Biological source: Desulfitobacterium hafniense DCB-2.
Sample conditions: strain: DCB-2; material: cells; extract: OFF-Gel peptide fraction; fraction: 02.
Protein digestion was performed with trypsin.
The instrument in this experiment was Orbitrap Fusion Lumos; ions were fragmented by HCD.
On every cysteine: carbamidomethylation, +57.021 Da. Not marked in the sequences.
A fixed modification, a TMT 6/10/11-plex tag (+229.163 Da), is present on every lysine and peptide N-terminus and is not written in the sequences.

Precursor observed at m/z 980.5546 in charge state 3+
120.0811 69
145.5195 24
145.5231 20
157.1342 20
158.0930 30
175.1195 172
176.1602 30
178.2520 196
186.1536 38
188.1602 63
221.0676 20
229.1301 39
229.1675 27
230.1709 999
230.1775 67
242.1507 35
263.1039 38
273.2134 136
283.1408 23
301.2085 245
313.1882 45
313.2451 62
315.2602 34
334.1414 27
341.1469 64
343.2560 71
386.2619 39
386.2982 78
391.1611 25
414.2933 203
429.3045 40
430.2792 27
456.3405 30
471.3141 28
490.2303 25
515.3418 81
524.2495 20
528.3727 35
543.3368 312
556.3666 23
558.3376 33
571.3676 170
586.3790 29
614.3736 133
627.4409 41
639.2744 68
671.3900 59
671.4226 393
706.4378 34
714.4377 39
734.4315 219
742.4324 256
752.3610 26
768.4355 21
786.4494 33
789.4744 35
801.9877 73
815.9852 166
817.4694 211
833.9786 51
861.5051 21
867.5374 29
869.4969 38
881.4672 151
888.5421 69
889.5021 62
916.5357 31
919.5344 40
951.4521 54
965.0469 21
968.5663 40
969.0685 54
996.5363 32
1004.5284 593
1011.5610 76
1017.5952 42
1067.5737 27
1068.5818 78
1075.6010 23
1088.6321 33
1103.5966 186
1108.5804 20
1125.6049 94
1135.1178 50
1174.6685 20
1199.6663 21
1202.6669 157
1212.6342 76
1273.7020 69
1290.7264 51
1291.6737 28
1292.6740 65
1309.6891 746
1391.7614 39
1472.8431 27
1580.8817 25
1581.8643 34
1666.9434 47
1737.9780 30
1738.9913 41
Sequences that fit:
1) ALEAGAFDVVAKPSGGPGADIQALAR (99%)
Modifications: only the fixed ones
Elemental formula: C125[13C]8H217N33[15N]2O39
Calculated monoisotopic mass: 2938.6282 Da
Precursor mass error: +4.7 ppm
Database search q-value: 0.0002
From protein: Protein-glutamate methylesterase/protein-glutamine glutaminase (cheB, Q24T61)
Location: 100-125
Taxon: Desulfitobacterium hafniense
Observed mass: 2938.642 Da
Ion assignments: 120.0811 -> immonium F | 158.0930 -> y_1-NH3 | 175.1195 -> y_1 | 229.1301 -> y_2-NH3 | 230.1709 -> cleaved tag | 242.1507 -> IQ internal | 263.1039 -> FD internal | 273.2134 -> a_1 | 283.1408 -> GPGA internal | 301.2085 -> b_1 | 313.1882 -> IQA internal | 334.1414 -> AFD internal | 341.1469 -> PGAD internal | 386.2982 -> a_2 | 391.1611 -> GAFD internal | 414.2933 -> b_2 | 429.3045 -> AK internal | 430.2792 -> y_4 | 515.3418 -> a_3 | 528.3727 -> VAK internal | 543.3368 -> b_3 | 558.3376 -> y_5 | 586.3790 -> a_4 | 614.3736 -> b_4 | 627.4409 -> VVAK internal | 671.3900 -> b_5 | 671.4226 -> y_6 | 714.4377 -> a_6 | 742.4324 -> b_6 | 768.4355 -> y_7-H2O | 786.4494 -> y_7 | 815.9852 -> b_12(2+) | 833.9786 -> y_15(2+) | 861.5051 -> a_7 | 869.4969 -> y_16(2+) | 889.5021 -> b_7 | 965.0469 -> b_16(2+) | 968.5663 -> y_18(2+) | 969.0685 -> y_18(2+) M+1 | 1004.5284 -> b_8 | 1011.5610 -> y_10 | 1068.5818 -> y_11 | 1075.6010 -> a_9 | 1103.5966 -> b_9 | 1108.5804 -> y_12-NH3 | 1125.6049 -> y_12 | 1135.1178 -> b_20(2+) | 1174.6685 -> a_10 | 1202.6669 -> b_10 | 1212.6342 -> y_13 | 1273.7020 -> b_11 | 1291.6737 -> y_14-H2O | 1292.6740 -> y_14-NH3 | 1309.6891 -> y_14 | 1666.9434 -> y_15 | 1737.9780 -> y_16 | 1738.9913 -> y_16 M+1